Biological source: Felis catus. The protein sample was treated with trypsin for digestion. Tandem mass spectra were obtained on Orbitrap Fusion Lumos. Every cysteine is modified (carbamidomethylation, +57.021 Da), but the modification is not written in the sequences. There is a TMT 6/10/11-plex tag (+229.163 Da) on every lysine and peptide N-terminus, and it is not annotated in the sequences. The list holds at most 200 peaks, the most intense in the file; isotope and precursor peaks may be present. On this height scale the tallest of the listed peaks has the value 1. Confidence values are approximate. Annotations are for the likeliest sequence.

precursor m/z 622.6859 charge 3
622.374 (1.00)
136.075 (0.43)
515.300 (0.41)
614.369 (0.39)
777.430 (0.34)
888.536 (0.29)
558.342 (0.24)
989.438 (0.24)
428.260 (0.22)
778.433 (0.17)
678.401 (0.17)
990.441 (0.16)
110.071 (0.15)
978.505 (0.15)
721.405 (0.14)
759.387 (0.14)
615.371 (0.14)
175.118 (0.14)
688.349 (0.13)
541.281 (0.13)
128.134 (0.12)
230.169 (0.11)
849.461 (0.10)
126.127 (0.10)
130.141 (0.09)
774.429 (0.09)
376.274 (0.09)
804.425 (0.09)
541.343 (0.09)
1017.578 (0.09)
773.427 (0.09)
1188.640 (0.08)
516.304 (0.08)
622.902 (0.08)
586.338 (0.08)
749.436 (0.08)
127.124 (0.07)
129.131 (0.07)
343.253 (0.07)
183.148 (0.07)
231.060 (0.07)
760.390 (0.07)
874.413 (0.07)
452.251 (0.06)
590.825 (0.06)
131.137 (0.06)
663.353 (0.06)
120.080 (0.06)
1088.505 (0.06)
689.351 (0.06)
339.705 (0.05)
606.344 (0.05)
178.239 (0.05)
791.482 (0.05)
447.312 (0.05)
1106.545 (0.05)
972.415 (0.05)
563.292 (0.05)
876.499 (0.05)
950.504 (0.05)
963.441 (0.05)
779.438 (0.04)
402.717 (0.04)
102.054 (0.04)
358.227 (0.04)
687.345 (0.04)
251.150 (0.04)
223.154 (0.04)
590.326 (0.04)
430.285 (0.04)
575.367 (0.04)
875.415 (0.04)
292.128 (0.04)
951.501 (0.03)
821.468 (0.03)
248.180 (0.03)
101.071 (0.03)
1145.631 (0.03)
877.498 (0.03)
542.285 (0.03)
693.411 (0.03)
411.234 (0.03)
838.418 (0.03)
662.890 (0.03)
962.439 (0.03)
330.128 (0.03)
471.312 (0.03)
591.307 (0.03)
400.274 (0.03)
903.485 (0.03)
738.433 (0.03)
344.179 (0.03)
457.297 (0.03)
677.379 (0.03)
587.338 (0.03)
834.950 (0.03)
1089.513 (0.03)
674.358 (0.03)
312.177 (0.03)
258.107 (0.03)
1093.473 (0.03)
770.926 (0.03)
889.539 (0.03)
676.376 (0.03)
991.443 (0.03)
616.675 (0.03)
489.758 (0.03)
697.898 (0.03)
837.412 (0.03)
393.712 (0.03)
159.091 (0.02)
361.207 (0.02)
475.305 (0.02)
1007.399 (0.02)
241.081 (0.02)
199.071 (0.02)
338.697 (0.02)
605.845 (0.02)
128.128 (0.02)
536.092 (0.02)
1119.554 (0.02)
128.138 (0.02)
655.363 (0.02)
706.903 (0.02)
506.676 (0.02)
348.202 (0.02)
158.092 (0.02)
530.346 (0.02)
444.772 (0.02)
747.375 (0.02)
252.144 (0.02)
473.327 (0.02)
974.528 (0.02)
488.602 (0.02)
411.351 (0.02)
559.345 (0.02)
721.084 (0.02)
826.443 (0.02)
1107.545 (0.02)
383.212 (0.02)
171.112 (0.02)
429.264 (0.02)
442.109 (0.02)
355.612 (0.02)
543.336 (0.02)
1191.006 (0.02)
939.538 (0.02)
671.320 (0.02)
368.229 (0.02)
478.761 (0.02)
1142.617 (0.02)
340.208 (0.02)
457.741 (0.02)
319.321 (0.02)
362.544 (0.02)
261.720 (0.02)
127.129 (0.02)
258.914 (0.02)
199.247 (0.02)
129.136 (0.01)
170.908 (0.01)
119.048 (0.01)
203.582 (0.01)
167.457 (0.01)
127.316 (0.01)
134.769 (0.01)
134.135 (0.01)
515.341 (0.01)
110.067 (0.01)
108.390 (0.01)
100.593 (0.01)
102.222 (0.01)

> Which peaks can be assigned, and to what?
175.118 -> y1 +R | 428.260 -> y4 +PGV | 541.343 -> y5 +L | 678.401 -> y6 +H | 339.705 -> y6++ | 791.482 -> y7 +I | 888.536 -> y8 +P | 444.772 -> y8++ | 1017.578 -> y9 +E | 1145.631 -> y10 +Q | 343.253 -> b1 +L | 430.285 -> b2 +S | 558.342 -> b3 +Q | 721.405 -> b4 +Y | 849.461 -> b5 +Q | 978.505 -> b6 +E | 1188.640 -> b8 +PI | 663.353 -> b9++ +H | 158.092 -> y1-NH3 | 411.234 -> y4-NH3 | 530.346 -> a3 | 693.411 -> a4 | 821.468 -> a5 | 950.504 -> a6 | 616.675 -> precursor-H2O+++ | 348.202 -> internal PIH | 101.071 -> Q immonium | 102.054 -> E immonium | 110.071 -> H immonium | 136.075 -> Y immonium | 230.169 -> tag ion | 126.127 -> reporter ion | 127.124 -> reporter ion | 127.129 -> reporter ion | 128.128 -> reporter ion | 128.134 -> reporter ion | 128.138 -> reporter ion | 129.131 -> reporter ion | 129.136 -> reporter ion | 130.141 -> reporter ion | 131.137 -> reporter ion | 340.208 -> y6++ M+1 | 429.264 -> y4 M+1 | 559.345 -> b3 M+1 | 889.539 -> y8 M+1 | 951.501 -> a6 M+1

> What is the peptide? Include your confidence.
LSQYQEPIHLPGVR 99%